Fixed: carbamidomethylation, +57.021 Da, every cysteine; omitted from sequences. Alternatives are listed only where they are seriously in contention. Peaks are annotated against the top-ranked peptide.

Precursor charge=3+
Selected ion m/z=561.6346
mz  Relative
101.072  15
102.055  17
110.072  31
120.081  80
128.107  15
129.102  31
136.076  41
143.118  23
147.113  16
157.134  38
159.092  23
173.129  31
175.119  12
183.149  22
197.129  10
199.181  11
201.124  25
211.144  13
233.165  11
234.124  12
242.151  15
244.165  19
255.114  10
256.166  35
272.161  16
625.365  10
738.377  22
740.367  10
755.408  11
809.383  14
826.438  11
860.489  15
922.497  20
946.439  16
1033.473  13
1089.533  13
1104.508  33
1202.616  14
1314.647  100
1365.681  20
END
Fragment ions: y6 (809.383); y7 (946.439); y8 (1033.473); y9 (1104.508); y11 (1314.647); b3 (256.166); a2 (157.134); int IP-CO (183.149); int IP (211.144); int IAS (272.161); imm(H) (110.072); imm(F) (120.081)
Likeliest peptide: LAAIPIASHFNDTFR[Label:13C(6)15N(4)] (90%)
Elemental formula: C71[13C]6H117N17[15N]4O21
Monoisotopic mass: 1681.8816 Da
Precursor mass error: +0.2 ppm
Explained intensity: 46%
Bond coverage: 6 of 14
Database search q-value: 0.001
Source protein: Protein RRP5 homolog (PDCD11, A0A8V0ZNQ3)
Protein positions: 988-1002
Observed mass: 1681.882 Da
Stretches of unproven order: L1-A3, P5-I6, F10-R15

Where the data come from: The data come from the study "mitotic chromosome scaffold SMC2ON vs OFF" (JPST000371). The biological material was derived from Gallus gallus. Recorded for this sample: material: mitotic chromosome scaffold; silac mix: SMC2 on versus SMC2 off. Protease used: trypsin. Data acquired on LTQ Orbitrap Velos.